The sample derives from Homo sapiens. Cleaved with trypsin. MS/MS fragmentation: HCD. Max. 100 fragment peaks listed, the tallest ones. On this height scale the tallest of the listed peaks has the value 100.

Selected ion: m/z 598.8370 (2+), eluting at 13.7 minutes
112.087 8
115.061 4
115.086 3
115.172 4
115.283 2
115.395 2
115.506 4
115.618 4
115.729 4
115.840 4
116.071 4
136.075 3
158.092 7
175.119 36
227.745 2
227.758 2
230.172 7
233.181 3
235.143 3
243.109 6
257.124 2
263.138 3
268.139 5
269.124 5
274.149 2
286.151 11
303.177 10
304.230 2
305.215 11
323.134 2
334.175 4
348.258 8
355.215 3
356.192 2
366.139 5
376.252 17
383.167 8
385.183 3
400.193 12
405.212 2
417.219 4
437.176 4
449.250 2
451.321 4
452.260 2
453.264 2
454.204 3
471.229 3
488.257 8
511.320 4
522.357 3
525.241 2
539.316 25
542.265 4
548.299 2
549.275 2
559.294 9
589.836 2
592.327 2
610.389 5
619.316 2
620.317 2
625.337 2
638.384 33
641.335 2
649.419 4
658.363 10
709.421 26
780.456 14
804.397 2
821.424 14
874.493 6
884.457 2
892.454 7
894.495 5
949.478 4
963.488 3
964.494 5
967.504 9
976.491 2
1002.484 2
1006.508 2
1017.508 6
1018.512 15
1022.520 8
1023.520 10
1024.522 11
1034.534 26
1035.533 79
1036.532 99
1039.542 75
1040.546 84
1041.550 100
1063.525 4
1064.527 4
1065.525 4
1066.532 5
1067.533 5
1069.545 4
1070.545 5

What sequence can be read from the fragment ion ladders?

Precursor (2+) at m/z 598.8370: neutral mass 1195.659 Da.

y series from the C-terminal end, starting value H2O + H+ (19.018):
y1 175.119: +156.101 = R
y2 303.177: +128.058 = Q
y3 417.219: +114.042 = N
y4 488.257: +71.038 = A
y5 559.294: +71.037 = A
y6 658.363: +99.069 = V
y7 821.424: +163.061 = Y
Mass difference, last y ion to MH+: 375.24 = A with the terminal +304.21

Take a proton (1.007) as the start and read the b series from the N-terminus:
b1 376.252: +375.245 = A with the terminal +304.21
b2 539.316: +163.064 = Y
b3 638.384: +99.068 = V
b4 709.421: +71.037 = A
b5 780.456: +71.035 = A
b6 894.495: +114.039 = N
Going from the last b ion to the whole peptide (MH+ minus water): 284.16 = maybe Q + R; order not shown

Matched to (+304.21)-AYVAANQR, 1195.663 Da calc.

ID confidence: 0.99
Interpreted peaks: 175.12 y1; 303.18 y2; 417.22 y3; 488.26 y4; 559.29 y5; 658.36 y6; 821.42 y7; 376.25 b1; 539.32 b2; 638.38 b3; 709.42 b4; 780.46 b5; 894.50 b6; 158.09 y1-NH3; 286.15 y2-NH3; 400.19 y3-NH3; 471.23 y4-NH3; 542.27 y5-NH3; 641.34 y6-NH3; 804.40 y7-NH3; 348.26 a1; 511.32 a2; 610.39 a3; 589.84 parent-H2O^2; 257.12 internal-AAN; 334.18 internal-YVA; 356.19 internal-VAAN; 385.18 internal-AANQ; 405.21 internal-YVAA; 112.09 Imm-R-NH3; 136.08 Imm-Y; 305.22 cleaved tag